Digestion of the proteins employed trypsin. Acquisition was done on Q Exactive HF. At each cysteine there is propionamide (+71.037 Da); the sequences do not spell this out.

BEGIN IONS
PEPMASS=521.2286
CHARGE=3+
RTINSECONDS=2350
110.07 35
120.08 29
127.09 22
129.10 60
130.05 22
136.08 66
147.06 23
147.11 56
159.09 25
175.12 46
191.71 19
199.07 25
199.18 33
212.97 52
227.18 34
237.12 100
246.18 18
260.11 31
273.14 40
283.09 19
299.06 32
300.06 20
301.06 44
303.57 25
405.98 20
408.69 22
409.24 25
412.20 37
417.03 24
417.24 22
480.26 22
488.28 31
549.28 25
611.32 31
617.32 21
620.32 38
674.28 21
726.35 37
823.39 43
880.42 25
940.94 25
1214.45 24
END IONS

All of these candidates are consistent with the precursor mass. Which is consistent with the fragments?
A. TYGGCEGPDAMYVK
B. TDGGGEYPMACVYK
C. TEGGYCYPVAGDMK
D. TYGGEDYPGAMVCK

Best fit: A

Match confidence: secure, 99%
Ions assigned: 237.12: a2 | 136.08: Imm-Y | 129.10: y1-H2O | 147.11: y1 | 823.39: y7 | 412.20: y7 2+ | 726.35: y6 | 611.32: y5 | 880.42: y8 | 409.24: y3 | 246.18: y2